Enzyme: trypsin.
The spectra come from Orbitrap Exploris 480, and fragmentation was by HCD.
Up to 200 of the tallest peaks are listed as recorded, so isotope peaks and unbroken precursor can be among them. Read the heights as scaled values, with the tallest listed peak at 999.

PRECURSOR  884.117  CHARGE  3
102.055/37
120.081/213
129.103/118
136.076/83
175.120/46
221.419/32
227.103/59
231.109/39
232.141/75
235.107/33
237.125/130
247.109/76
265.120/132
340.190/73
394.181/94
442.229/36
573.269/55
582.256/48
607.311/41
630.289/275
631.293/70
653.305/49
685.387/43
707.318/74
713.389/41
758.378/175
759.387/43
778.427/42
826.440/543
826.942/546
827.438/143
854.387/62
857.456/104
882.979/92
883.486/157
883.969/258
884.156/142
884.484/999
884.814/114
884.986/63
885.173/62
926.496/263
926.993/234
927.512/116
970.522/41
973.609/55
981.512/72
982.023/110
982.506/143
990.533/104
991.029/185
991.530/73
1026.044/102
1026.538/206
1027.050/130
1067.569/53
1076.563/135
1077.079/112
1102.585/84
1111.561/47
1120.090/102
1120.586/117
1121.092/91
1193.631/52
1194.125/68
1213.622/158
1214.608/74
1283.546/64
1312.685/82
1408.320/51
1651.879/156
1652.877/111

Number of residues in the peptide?
24 residues long.

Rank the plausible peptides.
{"YTFSTAQSLPEIVNELVKGPDEGR": 0.99}

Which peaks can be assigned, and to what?
102.055,imm(E)
120.081,imm(F)
136.076,imm(Y)
175.120,y1
227.103,internal-PE
232.141,y2
235.107,internal-FS
237.125,a2
247.109,b2-H2O
265.120,b2
340.190,internal-LPE
394.181,b3-H2O
573.269,y5
582.256,b5-H2O
607.311,y11 2+
630.289,y6
631.293,y6 13C
653.305,b6-H2O
713.389,y13 2+
758.378,y7
759.387,y7 13C
826.440,y15 2+
826.942,y15 2+ 13C
827.438,y15 2+ 13C2
857.456,y8
926.496,y17 2+
926.993,y17 2+ 13C
970.522,y9
981.512,y18-H2O 2+
982.023,y18-NH3 2+
990.533,y18 2+
991.029,y18 2+ 13C
991.530,y18 2+ 13C2
1026.044,y19 2+
1026.538,y19 2+ 13C
1067.569,y20-H2O 2+
1076.563,y20 2+
1111.561,y21-NH3 2+
1120.090,y21 2+
1120.586,y21 2+ 13C
1121.092,y21 2+ 13C2
1193.631,y22 2+
1194.125,y22 2+ 13C
1213.622,y11
1312.685,y12
1651.879,y15
1652.877,y15 13C
Looks chimeric with: IEKNTVLLEVEVDADQFSQAMDR, charge 3, m/z 884.11; its peaks: b6 685.387, y6 707.318, y7 854.387, y11 1283.546